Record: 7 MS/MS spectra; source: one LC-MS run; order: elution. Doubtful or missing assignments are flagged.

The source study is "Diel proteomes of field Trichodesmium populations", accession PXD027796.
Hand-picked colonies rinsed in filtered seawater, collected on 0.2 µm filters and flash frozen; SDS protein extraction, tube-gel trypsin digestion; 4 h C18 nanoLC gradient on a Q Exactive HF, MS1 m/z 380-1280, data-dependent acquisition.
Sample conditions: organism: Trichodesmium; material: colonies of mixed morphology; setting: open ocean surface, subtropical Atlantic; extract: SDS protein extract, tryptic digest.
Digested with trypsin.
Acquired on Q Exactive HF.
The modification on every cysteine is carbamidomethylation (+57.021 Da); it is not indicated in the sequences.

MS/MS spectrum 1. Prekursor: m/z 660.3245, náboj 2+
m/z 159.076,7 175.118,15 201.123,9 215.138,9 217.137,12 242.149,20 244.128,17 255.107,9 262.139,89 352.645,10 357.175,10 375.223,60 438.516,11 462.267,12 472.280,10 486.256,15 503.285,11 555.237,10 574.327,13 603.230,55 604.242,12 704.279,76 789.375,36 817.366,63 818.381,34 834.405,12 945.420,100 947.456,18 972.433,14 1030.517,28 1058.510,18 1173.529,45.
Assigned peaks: 262.139 y2+ +DK, 375.223 y3+ +L, 503.285 y4+ +Q, 947.456 y8+, 603.230 b5+, 704.279 b6+ +T, 352.645 b6++, 817.366 b7+ +L, 945.420 b8+ +Q, 1058.510 b9+ +L, 1173.529 b10+ +D, 244.128 y2-H2O+, 486.256 y4-NH3+, 1030.517 y9-H2O+, 255.107 b2-NH3+, 789.375 a7+, 215.138 int. TL, 242.149 int. LQ, 357.175 int. QLD
Putative peptide: DRTDDTLQLDK
How sure: confident

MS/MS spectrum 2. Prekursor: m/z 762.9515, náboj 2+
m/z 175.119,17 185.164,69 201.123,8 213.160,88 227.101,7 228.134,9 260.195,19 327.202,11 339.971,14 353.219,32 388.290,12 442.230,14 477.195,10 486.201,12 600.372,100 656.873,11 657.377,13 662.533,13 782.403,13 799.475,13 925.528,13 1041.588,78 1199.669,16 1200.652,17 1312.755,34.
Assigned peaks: 388.290 y3+ +K[+14.0157]VK, 600.372 y5+ +PD, 1041.588 y9+, 1199.669 y11+ +SA, 1312.755 y12+ +I, 656.873 y12++, 213.160 b2+ +VI, 925.528 b9+, 185.164 a2+, 201.123 int. IS, 327.202 int. PTK, 442.230 int. PTKD, 657.377 y12++ isotope
Putative peptide: VIISAPTKDPDK[+14.0157]VK
How sure: doubtful
Runners-up: VIISAPTKDPDKVK[+14.0157], doubtful

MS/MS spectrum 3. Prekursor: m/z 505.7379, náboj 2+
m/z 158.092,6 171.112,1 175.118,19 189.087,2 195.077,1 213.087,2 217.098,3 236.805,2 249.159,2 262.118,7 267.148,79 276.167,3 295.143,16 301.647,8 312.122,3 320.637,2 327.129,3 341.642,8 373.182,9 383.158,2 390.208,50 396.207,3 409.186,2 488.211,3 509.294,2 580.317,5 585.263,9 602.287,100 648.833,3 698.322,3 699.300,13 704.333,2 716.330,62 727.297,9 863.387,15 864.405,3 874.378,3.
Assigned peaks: 276.167 y2+ +SR[+14.0157], 390.208 y3+ +N, 602.287 y5+ +PD, 301.647 y5++, 716.330 y6+ +N, 295.143 b2+ +FF, 409.186 b3+ +N, 373.182 y3-NH3+, 488.211 y4-NH3+, 585.263 y5-NH3+, 698.322 y6-H2O+, 699.300 y6-NH3+, 267.148 a2+, 213.087 int. PD, 262.118 int. FN, 327.129 int. NPD
Putative peptide: FFNPDNSR[+14.0157]
How sure: leaning

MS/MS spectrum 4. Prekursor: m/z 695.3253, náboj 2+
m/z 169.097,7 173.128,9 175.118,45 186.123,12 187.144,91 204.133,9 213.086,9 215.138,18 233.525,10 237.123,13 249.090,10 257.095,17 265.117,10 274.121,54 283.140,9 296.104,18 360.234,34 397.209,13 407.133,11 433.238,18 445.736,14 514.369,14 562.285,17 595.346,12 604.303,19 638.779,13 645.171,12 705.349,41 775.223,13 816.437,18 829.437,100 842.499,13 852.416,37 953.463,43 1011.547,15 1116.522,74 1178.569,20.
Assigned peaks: no ion series assigned
Putative peptide: not identified

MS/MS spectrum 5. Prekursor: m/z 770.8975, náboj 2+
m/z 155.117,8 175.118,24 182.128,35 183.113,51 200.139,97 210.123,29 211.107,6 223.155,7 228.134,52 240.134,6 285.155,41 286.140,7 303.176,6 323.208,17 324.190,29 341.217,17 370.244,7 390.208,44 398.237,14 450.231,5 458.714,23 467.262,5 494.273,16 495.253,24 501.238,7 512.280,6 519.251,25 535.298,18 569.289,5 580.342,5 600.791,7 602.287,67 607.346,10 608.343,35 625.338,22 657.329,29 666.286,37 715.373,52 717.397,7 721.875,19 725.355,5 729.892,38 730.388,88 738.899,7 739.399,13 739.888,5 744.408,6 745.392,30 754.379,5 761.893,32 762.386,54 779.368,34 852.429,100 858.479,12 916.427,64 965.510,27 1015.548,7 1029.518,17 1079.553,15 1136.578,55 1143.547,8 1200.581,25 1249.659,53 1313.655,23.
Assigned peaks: no ion series assigned
Putative peptide: unassigned

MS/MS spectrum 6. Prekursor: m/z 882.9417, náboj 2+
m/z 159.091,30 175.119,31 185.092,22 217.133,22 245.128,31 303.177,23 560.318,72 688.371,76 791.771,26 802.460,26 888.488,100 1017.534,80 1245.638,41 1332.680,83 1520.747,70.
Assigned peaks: no ion series assigned
Putative peptide: no peptide assigned

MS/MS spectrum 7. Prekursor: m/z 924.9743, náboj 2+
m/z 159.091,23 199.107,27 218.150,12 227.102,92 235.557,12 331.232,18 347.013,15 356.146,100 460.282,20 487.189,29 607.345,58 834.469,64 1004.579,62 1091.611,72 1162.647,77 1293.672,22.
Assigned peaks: 218.150 y2+ +AK, 331.232 y3+ +L, 460.282 y4+ +Q[+0.9840], 607.345 y5+ +F, 834.469 y8+ +GAV, 1004.579 y10+ +GL, 1091.611 y11+ +S, 1162.647 y12+ +A, 199.107 int. PE-CO, 227.102 int. PE, 356.146 int. PEE, 487.189 int. PEEM
Putative peptide: ISPEEMASGLGAVFQ[+0.9840]LAK
How sure: confident